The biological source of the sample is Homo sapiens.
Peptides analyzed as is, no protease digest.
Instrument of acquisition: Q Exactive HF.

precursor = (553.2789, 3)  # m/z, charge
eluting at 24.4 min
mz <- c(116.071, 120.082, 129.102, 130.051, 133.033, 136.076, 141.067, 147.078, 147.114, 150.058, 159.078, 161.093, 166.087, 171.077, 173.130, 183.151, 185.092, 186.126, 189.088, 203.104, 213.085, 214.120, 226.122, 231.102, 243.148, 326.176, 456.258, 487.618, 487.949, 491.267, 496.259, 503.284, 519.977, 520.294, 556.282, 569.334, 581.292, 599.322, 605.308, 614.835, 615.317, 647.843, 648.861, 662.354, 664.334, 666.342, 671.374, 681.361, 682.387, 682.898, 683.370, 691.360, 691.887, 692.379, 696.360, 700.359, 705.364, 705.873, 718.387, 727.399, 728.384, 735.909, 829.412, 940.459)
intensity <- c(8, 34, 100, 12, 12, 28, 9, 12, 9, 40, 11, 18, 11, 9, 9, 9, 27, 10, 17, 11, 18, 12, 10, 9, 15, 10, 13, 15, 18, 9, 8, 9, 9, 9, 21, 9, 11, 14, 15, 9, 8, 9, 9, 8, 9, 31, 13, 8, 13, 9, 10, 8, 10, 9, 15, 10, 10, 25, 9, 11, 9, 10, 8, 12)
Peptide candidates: {"DPLKNQDEINKNVM": "99%"}
PTMs: none
Calculated mass: 1656.8141 Da
Precursor error: +0.5 ppm
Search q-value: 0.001
Observed mass: 1656.815 Da
Residues whose order the peaks leave open: D1-P2, K4-Q6, D7-E8, K11-N12
Peak assignments: 150.058 -> y1, 185.092 -> a2, 213.085 -> b2, 605.308 -> y5, 696.360 -> b6, 705.364 -> b12^2, 326.176 -> b3, 491.267 -> y4, 718.387 -> y6, 829.412 -> y7-18